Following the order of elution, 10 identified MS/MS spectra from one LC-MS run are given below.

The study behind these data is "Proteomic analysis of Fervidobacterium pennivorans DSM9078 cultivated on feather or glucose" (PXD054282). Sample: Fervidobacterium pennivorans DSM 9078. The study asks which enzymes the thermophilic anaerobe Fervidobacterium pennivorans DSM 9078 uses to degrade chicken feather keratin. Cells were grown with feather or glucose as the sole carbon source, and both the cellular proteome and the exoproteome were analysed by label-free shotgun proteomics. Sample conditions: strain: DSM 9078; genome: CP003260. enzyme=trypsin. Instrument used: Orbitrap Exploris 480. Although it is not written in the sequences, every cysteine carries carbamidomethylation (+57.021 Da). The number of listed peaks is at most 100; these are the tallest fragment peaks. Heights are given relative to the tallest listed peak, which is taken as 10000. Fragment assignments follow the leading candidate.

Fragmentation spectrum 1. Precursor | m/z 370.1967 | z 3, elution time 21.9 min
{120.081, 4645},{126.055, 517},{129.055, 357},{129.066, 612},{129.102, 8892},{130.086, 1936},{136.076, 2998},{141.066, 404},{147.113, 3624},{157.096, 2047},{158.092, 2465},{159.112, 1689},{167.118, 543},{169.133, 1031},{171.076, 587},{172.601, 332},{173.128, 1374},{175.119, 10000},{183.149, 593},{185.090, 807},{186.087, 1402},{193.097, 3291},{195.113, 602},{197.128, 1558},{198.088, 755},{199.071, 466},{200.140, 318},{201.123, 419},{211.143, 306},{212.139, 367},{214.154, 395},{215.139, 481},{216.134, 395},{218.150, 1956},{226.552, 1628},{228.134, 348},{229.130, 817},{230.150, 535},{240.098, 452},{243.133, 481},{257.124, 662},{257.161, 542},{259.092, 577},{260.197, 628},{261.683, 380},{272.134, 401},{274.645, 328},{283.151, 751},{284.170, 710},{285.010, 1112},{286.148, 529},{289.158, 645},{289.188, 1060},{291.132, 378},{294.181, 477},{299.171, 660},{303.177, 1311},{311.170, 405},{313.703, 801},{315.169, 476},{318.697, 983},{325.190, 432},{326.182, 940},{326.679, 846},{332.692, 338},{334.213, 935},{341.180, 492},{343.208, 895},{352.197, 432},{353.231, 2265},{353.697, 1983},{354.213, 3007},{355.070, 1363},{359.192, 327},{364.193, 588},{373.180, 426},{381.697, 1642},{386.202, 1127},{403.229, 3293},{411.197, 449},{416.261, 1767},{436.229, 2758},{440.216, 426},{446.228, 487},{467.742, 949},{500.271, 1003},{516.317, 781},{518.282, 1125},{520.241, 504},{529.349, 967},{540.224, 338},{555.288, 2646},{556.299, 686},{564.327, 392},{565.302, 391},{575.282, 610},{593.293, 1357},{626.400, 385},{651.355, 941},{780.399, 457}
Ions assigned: 175.119 is y1; 289.158 is y2; 436.229 is y3; 564.327 is y4; 651.355 is y5; 326.182 is y5^2; 780.399 is y6; 158.092 is y1-17; 272.134 is y2-17; 381.697 is y6-18^2; 198.088 is b2-18; 199.071 is b2-17; 311.170 is b3-18; 440.216 is b4-18; 364.193 is parent-18^3; 120.081 is imm. F
Hits:
* QSLESKFNR: 99%
Likely interfering peptide: TKESFINAAK (3+, m/z 370.20): 147.113 is y1; 218.150 is y2; 230.150 is b2; 289.188 is y3; 359.192 is b3; 403.229 is y4; 446.228 is b4; 516.317 is y5; 593.293 is b5

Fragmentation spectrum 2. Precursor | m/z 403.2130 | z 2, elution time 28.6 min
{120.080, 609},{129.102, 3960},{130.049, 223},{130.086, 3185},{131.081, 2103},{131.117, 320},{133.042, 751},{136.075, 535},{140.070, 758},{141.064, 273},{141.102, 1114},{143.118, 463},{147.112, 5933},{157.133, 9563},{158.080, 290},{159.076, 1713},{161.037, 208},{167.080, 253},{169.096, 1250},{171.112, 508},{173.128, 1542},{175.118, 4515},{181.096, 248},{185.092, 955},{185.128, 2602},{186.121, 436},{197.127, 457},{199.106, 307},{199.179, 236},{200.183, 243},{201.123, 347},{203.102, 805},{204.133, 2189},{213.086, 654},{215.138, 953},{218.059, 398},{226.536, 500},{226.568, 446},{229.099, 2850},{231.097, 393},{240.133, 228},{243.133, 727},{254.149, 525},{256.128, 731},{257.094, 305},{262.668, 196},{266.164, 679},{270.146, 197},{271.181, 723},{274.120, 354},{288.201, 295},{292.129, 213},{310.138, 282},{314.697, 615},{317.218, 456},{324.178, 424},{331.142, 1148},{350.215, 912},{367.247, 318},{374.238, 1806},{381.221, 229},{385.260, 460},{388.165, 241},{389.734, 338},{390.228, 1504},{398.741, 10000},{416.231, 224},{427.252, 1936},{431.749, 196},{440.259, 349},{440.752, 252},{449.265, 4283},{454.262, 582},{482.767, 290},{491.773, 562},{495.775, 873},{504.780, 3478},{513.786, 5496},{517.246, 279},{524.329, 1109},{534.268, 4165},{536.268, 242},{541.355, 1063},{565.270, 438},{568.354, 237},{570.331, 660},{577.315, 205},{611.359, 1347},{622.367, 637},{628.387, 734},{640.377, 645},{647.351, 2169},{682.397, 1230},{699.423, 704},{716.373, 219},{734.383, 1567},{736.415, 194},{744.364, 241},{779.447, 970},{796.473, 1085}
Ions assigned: 175.118 is y1; 288.201 is y2; 385.260 is y3; 647.351 is y5; 324.178 is y5^2; 734.383 is y6; 159.076 is b2; 271.181 is y2-17; 367.247 is y3-18; 716.373 is y6-18; 141.064 is b2-18; 131.081 is a2; 120.080 is imm. F
Hits:
* ASDFPIR: 90%

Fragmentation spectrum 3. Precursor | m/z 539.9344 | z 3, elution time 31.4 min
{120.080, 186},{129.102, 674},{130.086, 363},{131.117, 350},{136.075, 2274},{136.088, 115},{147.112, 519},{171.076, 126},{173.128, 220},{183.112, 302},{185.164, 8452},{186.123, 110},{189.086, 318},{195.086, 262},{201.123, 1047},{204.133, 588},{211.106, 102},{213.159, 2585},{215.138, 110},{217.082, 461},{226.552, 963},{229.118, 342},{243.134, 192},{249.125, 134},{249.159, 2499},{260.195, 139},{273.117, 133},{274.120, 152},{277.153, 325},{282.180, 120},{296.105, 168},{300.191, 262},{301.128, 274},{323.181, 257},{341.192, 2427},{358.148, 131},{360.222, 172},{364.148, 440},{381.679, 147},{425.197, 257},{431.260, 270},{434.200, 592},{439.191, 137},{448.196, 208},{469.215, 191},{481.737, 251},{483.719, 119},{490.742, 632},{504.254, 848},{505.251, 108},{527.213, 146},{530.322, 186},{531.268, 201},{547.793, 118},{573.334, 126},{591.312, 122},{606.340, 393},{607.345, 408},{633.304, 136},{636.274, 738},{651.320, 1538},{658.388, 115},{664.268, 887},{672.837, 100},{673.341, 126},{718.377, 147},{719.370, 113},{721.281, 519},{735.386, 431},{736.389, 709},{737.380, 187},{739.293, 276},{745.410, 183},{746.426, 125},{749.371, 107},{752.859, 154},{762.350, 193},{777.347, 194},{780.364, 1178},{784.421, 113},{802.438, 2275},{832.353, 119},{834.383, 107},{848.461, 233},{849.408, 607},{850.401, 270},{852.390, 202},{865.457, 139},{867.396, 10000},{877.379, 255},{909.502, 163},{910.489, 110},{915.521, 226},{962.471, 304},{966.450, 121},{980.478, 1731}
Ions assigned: 147.112 is y1; 260.195 is y2; 746.426 is y6; 909.502 is y7; 547.793 is y9^2; 591.312 is y10^2; 672.837 is y11^2; 752.859 is y12^2; 274.120 is b2; 129.102 is y1-18; 130.086 is y1-17; 136.075 is imm. Y; 673.341 is y11^2 13C
Hits:
* LCYSGQYTKEQLK: 90%

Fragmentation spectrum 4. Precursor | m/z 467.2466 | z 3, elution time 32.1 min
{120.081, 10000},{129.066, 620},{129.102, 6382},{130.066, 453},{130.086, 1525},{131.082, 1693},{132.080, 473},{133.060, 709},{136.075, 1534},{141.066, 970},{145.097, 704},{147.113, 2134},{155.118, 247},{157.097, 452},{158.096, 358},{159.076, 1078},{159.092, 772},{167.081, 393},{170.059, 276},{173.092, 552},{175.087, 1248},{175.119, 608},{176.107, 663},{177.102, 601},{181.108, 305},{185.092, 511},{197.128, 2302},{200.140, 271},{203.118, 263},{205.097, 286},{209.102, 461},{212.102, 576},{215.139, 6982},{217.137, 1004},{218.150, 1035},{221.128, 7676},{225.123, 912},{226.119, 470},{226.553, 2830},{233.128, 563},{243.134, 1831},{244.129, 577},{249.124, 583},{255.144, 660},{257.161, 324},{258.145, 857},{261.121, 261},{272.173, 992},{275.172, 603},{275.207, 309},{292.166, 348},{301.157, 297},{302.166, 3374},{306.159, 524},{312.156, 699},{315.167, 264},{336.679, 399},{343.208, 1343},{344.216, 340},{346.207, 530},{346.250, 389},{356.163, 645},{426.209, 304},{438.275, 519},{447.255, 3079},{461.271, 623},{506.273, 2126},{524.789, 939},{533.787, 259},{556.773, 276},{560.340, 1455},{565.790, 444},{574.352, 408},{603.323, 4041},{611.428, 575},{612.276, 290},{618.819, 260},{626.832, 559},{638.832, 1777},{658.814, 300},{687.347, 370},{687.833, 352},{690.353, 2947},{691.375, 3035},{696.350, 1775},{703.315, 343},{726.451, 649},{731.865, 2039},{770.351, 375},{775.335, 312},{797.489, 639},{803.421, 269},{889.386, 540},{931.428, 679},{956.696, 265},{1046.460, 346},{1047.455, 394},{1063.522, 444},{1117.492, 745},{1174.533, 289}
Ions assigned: 147.113 is y1; 275.207 is y2; 438.275 is y3; 533.787 is y8^2; 626.832 is y9^2; 129.102 is y1-18; 130.086 is y1-17; 524.789 is y8-18^2; 703.315 is b5-17; 306.159 is a2; 120.081 is imm. F; 136.075 is imm. Y; 159.092 is imm. W
Hits:
* FWEEKEIYKK: 95%
Likely interfering peptide: ELSPYAPR (2+, m/z 466.75): 175.119 is y1; 243.134 is b2; 272.173 is y2; 343.208 is y3; 506.273 is y4; 603.323 is y5; 690.353 is y6

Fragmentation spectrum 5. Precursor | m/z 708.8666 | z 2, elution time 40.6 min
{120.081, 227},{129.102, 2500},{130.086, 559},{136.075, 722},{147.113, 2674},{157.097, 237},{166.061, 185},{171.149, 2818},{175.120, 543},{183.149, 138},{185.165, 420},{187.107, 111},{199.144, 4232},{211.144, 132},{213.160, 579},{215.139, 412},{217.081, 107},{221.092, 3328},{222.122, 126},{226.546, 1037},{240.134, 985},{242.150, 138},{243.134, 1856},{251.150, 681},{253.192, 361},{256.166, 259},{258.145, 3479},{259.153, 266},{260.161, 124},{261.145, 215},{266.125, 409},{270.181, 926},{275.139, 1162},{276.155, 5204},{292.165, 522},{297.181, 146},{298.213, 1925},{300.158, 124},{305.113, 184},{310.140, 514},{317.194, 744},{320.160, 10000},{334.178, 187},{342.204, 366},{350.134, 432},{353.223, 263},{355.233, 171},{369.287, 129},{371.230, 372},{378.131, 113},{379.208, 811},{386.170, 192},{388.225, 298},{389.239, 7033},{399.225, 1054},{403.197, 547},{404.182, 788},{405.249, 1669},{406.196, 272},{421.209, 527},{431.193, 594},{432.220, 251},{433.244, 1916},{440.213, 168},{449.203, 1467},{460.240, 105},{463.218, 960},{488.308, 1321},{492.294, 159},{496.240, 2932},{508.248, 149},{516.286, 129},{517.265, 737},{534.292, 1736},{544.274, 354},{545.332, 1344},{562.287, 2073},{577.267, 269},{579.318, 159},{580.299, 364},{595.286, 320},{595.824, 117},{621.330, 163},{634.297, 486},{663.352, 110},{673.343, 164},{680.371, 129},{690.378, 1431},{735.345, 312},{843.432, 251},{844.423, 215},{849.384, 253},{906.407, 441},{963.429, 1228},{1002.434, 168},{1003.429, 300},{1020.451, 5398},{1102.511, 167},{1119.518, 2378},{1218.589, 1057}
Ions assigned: 175.120 is y1; 317.194 is y3; 432.220 is y4; 634.297 is y6; 735.345 is y7; 849.384 is y8; 906.407 is y9; 963.429 is y10; 1020.451 is y11; 1119.518 is y12; 1218.589 is y13; 199.144 is b2; 298.213 is b3; 1002.434 is y11-18; 1003.429 is y11-17; 171.149 is a2; 256.166 is int. VVG; 355.233 is int. VVVG
Hits:
* VVVVGGGNTAMDAAR: 99%

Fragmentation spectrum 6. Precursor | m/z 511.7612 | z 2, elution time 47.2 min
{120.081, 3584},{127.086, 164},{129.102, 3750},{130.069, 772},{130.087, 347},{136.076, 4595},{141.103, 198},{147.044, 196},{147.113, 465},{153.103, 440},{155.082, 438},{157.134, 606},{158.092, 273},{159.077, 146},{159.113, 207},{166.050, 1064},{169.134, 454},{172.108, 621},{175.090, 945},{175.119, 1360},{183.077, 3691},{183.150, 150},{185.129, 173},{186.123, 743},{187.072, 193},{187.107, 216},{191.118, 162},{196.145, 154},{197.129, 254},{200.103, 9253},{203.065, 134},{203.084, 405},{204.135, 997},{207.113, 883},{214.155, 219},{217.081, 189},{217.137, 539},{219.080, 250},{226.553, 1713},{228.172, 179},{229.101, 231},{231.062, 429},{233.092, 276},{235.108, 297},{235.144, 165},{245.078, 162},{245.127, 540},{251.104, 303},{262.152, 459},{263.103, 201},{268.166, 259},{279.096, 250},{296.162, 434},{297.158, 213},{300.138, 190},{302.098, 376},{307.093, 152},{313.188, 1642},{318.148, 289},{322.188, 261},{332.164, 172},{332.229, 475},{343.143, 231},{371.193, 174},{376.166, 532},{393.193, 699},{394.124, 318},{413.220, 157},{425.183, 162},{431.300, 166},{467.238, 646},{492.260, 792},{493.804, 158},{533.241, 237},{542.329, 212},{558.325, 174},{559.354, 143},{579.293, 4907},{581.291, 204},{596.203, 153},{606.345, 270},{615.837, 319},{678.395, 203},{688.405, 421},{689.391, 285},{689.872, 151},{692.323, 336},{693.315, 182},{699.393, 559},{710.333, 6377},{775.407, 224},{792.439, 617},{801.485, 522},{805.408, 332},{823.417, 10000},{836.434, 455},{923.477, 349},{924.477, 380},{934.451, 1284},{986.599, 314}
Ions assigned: 175.119 is y1; 262.152 is y2; 393.193 is y3; 492.260 is y4; 579.293 is y5; 710.333 is y6; 823.417 is y7; 200.103 is b2; 313.188 is b3; 158.092 is y1-17; 245.127 is y2-17; 376.166 is y3-17; 692.323 is y6-18; 805.408 is y7-18; 934.451 is y8-17; 467.238 is y8-18^2; 183.077 is b2-17; 296.162 is b3-17; 172.108 is a2; 159.113 is int. SV-28; 187.107 is int. SV; 219.080 is int. MS; 300.138 is int. MSV-18; 318.148 is int. MSV; 332.164 is int. LMS
Hits:
* AQLMSVMSR: 99%

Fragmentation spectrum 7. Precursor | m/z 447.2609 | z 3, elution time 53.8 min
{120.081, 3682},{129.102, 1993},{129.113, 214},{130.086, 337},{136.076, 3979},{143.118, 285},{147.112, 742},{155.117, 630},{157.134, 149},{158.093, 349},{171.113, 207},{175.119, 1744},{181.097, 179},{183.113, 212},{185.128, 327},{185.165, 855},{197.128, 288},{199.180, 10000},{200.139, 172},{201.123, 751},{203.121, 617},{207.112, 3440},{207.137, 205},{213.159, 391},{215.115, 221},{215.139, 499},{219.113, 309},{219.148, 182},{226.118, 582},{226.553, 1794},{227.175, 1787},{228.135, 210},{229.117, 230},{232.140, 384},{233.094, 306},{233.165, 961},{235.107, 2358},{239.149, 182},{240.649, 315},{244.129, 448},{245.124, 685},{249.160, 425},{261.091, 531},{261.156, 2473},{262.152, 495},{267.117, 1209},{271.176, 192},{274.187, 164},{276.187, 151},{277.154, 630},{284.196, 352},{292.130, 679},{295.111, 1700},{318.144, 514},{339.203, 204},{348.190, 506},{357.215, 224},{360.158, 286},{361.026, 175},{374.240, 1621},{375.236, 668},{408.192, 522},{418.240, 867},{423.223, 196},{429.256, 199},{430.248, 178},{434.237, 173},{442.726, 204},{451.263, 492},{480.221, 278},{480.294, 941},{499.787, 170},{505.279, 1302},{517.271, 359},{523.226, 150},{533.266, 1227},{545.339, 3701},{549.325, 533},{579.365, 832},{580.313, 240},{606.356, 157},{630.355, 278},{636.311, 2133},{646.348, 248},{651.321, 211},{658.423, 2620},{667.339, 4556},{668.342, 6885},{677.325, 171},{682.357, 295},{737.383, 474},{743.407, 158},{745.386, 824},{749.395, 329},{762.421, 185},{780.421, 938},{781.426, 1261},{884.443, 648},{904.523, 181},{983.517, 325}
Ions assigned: 175.119 is y1; 232.140 is y2; 418.240 is y4; 533.266 is y5; 646.348 is y6; 743.407 is y7; 499.787 is y9^2; 549.325 is y10^2; 158.093 is y1-17; 215.115 is y2-17; 480.294 is b4-18; 240.649 is b4-18^2; 579.365 is b5-18; 339.203 is b6-17^2; 904.523 is b8-18; 215.139 is a2; 129.113 is imm. R
Hits:
* ELVRVPLDSVGR: 90%

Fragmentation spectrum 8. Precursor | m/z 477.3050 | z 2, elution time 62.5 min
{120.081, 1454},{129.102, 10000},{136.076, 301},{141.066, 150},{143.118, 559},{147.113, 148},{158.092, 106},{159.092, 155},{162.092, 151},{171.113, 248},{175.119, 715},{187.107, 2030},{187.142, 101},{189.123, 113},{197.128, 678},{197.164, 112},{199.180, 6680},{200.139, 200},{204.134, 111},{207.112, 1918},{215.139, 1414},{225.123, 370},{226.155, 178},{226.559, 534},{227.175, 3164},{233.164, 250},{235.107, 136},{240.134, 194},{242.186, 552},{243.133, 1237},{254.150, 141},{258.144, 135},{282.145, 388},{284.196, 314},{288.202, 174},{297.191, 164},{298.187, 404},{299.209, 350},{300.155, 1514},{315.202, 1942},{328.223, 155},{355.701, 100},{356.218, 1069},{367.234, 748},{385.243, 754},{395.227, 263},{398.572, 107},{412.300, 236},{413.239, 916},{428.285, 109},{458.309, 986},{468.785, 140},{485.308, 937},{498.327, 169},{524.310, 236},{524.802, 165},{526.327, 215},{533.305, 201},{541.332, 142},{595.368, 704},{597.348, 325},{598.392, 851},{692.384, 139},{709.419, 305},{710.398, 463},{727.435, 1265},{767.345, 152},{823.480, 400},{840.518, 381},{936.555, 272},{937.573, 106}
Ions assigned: 147.113 is y1; 485.308 is y4; 598.392 is y5; 727.435 is y6; 840.518 is y7; 227.175 is b2; 356.218 is b3; 129.102 is y1-18; 242.186 is y2-18; 709.419 is y6-18; 199.180 is a2; 328.223 is a3
Hits:
* ILELPQIK: 99%
Likely interfering peptide: SFKELLDHGILR (3+, m/z 476.60): 175.119 is y1; 235.107 is b2; 288.202 is y2; 458.309 is y4; 595.368 is y5; 710.398 is y6; 823.480 is y7; 936.555 is y8

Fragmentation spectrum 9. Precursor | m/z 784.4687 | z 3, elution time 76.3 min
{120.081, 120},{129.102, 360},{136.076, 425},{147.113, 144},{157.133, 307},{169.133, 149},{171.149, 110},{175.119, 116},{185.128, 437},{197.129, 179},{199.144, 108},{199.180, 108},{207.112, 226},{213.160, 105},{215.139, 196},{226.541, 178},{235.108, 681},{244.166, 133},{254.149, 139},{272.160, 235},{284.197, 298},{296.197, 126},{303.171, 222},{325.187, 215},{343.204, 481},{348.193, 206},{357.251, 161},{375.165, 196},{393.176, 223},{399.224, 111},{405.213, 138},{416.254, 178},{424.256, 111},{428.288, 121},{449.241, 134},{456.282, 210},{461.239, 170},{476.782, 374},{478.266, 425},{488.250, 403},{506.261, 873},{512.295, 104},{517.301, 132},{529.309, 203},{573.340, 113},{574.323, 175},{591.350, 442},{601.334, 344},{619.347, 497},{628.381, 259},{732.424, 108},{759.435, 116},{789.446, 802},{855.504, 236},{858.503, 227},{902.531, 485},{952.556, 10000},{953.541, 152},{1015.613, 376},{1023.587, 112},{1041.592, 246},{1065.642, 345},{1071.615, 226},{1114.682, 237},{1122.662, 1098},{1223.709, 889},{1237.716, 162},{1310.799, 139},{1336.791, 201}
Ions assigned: 147.113 is y1; 619.347 is y5; 732.424 is y6; 789.446 is y7; 902.531 is y8; 1015.613 is y9; 1114.682 is y10; 1310.799 is y12; 185.128 is b2; 284.197 is b3; 1041.592 is b10; 1237.716 is b12; 1336.791 is b13; 129.102 is y1-18; 601.334 is y5-18; 1023.587 is b10-18; 512.295 is b10-18^2; 157.133 is a2
Hits:
* ALVLDKVSNTPVVLLGIENTKK: 90%
Likely interfering peptide: VVEAVNVVVIGVSER (2+, m/z 784.95): 175.119 is y1; 199.144 is b2; 399.224 is b4; 759.435 is y7; 858.503 is y8; 1071.615 is y10

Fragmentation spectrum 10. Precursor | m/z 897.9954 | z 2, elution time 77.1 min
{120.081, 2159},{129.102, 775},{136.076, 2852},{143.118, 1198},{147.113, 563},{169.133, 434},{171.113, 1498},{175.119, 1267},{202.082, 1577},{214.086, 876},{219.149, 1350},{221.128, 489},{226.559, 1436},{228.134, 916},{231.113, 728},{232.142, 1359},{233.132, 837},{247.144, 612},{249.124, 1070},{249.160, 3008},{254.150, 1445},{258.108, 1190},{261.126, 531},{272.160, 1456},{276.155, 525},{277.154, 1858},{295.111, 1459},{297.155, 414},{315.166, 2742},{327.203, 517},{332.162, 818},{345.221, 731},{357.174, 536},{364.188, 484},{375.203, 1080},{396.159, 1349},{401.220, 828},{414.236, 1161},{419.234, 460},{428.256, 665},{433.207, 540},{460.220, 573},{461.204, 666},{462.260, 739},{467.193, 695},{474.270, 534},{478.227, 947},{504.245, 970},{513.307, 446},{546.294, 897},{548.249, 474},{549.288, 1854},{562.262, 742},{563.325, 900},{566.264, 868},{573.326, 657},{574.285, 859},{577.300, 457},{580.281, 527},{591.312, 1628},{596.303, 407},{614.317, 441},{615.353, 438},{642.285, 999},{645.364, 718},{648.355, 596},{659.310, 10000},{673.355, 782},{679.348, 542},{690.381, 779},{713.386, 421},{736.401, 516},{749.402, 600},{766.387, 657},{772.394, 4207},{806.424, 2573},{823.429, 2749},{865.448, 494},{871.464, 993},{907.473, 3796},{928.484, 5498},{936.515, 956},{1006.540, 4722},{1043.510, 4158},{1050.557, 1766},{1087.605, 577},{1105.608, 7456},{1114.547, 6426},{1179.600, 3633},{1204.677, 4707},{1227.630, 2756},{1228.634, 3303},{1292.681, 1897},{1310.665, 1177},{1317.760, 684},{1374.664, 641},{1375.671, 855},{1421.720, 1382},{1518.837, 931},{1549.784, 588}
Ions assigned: 147.113 is y1; 276.155 is y2; 462.260 is y4; 549.288 is y5; 648.355 is y6; 749.402 is y7; 806.424 is y8; 907.473 is y9; 1006.540 is y10; 1105.608 is y11; 1204.677 is y12; 1317.760 is y13; 1518.837 is y15; 277.154 is b2; 364.188 is b3; 478.227 is b4; 591.312 is b5; 690.381 is b6; 129.102 is y1-18; 1087.605 is y11-18; 460.220 is b4-18; 461.204 is b4-17; 574.285 is b5-17; 673.355 is b6-17; 249.160 is a2; 297.155 is int. LSN-18; 315.166 is int. LSN; 327.203 is int. NLV; 414.236 is int. SNLV; 136.076 is imm. Y
Hits:
* YLSNLVVVTGTVSSVEK: 99%
Likely interfering peptide: AVTFM[Oxidation]IADGVLPSNEGR (2+, m/z 896.95): 171.113 is b2; 175.119 is y1; 232.142 is y2; 272.160 is b3; 566.264 is b5; 659.310 is y6; 679.348 is b6; 772.394 is y7; 871.464 is y8; 928.484 is y9; 1043.510 is y10; 1114.547 is y11; 1227.630 is y12; 1374.664 is y13